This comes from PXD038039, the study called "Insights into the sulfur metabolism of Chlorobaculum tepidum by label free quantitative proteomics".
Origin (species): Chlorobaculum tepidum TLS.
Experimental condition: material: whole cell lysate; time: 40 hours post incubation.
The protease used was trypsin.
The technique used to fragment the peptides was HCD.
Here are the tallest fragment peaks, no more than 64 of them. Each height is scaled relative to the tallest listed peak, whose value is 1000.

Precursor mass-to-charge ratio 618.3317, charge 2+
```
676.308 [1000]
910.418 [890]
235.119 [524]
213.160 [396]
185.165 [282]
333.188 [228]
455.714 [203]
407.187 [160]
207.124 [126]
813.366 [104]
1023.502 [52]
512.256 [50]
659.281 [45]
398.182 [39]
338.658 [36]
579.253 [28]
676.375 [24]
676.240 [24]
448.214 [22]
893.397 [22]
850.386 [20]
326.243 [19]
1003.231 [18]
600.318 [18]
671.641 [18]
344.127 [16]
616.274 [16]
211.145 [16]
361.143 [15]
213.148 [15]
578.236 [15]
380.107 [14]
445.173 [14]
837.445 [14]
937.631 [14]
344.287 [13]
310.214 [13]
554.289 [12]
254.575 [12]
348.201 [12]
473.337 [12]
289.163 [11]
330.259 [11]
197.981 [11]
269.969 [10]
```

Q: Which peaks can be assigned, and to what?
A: a2 185.165 | PH-CO internal 207.124 | IP internal 211.145 | b2 213.160 | PH internal 235.119 | b3 326.243 | y3 333.188 | y6(2+) 338.658 | PMD internal 344.127 | IPH internal 348.201 | y7-H2O(2+) 398.182 | y7(2+) 407.187 | PMDT internal 445.173 | y4 448.214 | y8(2+) 455.714 | y9(2+) 512.256 | PHPMD internal 578.236 | y5 579.253 | y6-NH3 659.281 | y6 676.308 | y7 813.366 | y8-NH3 893.397 | y8 910.418 | y9 1023.502

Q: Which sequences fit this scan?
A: VLIPHPMDTGR (confident, 99%)

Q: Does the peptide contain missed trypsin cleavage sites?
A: There are none.

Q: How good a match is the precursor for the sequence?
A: The deviation from the calculated m/z of 618.3319 is -0.3 ppm.